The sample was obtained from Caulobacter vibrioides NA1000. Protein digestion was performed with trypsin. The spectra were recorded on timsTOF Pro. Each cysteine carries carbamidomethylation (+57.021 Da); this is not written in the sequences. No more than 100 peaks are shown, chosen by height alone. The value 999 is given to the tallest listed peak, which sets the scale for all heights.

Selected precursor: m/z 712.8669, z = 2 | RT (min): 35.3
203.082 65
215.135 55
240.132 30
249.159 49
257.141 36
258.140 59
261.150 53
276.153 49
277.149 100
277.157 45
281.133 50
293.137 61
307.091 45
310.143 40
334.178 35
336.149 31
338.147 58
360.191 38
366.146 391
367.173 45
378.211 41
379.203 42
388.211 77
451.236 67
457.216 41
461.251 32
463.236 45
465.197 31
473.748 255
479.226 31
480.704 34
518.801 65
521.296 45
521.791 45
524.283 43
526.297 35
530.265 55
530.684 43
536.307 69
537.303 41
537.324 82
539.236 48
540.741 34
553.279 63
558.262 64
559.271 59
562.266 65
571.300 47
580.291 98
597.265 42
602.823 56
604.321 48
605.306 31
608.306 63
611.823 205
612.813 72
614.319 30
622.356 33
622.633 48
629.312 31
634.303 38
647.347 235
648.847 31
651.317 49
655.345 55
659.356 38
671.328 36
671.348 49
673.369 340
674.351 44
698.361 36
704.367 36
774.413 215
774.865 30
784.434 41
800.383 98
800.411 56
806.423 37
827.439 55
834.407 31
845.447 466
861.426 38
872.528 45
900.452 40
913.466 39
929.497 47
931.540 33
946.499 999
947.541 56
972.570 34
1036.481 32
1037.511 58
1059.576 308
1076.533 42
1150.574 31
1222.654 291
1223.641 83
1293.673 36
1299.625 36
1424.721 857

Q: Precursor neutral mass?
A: 1423.719 Da, i.e. (m/z − 1.00728) × 2.

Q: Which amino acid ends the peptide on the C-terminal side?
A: K, that is, lysine.

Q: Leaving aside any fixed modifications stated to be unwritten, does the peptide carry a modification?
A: The answer is no.

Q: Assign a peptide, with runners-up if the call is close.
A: MAYITATHFLEK [almost certain]

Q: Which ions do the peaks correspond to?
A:
  946.499 y8
  1424.721 precursor
  845.447 y7
  366.146 b3
  673.369 y5
  1059.576 y9
  1222.654 y10
  473.748 y8(2+)
  647.347 y11(2+)
  774.413 y6
  611.823 y10(2+)
  580.291 b5
  536.307 y4
  451.236 a4
  203.082 b2
  562.266 b5-H2O
  258.140 y2-H2O
  338.147 a3
  602.823 y10-H2O(2+)
  827.439 y7-H2O
  655.345 y5-H2O
  276.153 y2
  651.317 b6
  521.791 y9-NH3(2+)
  521.296 y9-H2O(2+)
  379.203 y6-NH3(2+)
  457.216 internal ATHF
  1293.673 y11
  1036.481 b9
  479.226 b4

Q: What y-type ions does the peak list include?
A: y2, y4, y5, y6, y7, y8, y9, y10 and y11.

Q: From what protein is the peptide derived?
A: Glutathione synthetase (gshB, Q9ABS9), residues 95 to 106.

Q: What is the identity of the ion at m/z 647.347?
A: You are looking at y11(2+) at m/z 647.347, which corresponds to the last 11 residues (AYITATHFLEK), charge 2+.

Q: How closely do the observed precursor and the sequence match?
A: The m/z should be 712.8658 in theory, so the error is +1.6 ppm.